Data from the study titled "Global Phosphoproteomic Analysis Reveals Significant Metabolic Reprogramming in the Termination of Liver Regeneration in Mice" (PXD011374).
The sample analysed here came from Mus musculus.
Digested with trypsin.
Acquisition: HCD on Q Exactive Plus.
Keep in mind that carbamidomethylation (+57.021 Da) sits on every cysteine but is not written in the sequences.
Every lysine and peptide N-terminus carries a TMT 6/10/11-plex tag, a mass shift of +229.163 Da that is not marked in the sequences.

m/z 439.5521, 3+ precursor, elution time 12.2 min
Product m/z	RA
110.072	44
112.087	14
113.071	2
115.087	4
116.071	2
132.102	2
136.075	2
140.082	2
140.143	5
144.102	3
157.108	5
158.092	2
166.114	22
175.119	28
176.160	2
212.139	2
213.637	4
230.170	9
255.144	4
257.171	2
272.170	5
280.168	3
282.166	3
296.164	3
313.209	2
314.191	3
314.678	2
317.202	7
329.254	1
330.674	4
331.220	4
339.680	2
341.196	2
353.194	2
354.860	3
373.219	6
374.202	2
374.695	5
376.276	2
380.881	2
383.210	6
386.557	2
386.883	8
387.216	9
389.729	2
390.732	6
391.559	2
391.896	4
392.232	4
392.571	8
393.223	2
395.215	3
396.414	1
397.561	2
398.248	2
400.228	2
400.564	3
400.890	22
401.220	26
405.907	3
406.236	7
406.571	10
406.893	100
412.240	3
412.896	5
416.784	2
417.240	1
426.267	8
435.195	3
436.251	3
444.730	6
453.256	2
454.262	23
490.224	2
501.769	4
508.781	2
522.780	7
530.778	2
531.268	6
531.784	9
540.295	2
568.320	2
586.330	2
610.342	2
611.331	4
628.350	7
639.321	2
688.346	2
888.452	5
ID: SHHS[Phospho]LDRR
Probability correct: 0.99
Elemental formula: C48[13C]4H87N19[15N]O18P; Calculated mass: 1315.6349 Da; Backbone bonds with an ion: 6 of 7; Protein's organism: Mus musculus; Neutral mass: 1315.634 Da; Order taken from the database: L5-D6
Assignments: y1 175.119 | y2 331.220 | y2++ 166.114 | y4++ 280.168 | b1 317.202 | b2 454.262 | b3++ 296.164 | y1-H2O 157.108 | y1-NH3 158.092 | y2-H2O 313.209 | y2-NH3 314.191 | y5-H3PO4 628.350 | y5-H3PO4++ 314.678 | y6-H3PO4++ 383.210 | b2-H2O 436.251 | b4-H3PO4++ 330.674 | b5-H3PO4++ 387.216 | b6-H3PO4 888.452 | b6-H3PO4++ 444.730 | b7-H3PO4++ 522.780 | a2 426.267 | parent-H3PO4+++ 406.893 | immonium H 110.072 | immonium R-NH3 112.087 | cleaved tag 230.170